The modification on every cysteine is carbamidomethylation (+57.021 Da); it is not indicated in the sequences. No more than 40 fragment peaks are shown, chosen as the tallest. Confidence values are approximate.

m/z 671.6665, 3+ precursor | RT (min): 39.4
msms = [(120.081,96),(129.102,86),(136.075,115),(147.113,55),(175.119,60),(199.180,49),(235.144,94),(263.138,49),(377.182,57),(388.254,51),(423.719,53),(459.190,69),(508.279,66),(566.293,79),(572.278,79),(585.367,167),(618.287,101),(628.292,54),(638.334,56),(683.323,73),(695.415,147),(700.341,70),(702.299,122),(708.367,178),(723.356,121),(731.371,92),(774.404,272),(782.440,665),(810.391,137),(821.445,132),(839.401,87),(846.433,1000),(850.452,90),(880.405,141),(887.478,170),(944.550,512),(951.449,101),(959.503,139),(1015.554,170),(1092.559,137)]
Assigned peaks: [(147.113, "y1"), (388.254, "y3"), (846.433, "y7"), (423.719, "y7 2+"), (263.138, "b2"), (377.182, "b3"), (129.102, "y1-H2O"), (731.371, "y6-H2O"), (782.440, "y7-CH4SO"), (810.391, "y15-NH3 2+"), (235.144, "a2"), (459.190, "int PM[Oxidation]DV"), (120.081, "Imm-F"), (136.075, "Imm-Y")]
Best match: VYNFSAGPAM[Oxidation]LPM[Oxidation]DVLQK
Match confidence: 90%
Close rivals: none found
Elemental formula: C90H141N21O27S2
Matched intensity: 44%
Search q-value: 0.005
From protein: Phosphoserine aminotransferase (PPAR00522_LOCUS22059, A0A7S0VRF6)
Protein positions: 38-55
Observed mass: 2011.978 Da
Stretches of unproven order: V1-Y2, F4-L11, P12-V15, L16-Q17

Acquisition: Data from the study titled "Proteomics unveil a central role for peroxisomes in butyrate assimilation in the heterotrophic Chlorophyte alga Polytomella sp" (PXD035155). The sample was sourced from Polytomella sp. SAG 198.80. The study asks which metabolic pathways let the non-photosynthetic green alga Polytomella sp. assimilate butyrate, a volatile fatty acid found in dark fermentation effluents. Cells were grown on acetate or butyrate at 1 gC/L, sampled in exponential phase and compared by label-free quantitative proteomics, with three biological replicates per carbon source. The sample: strain: SAG 198.80; material: cells; medium: HBP medium with butyrate (1 gC/L); time: exponential growth phase. Digestion of the proteins employed trypsin. Acquisition instrument: Q Exactive HF.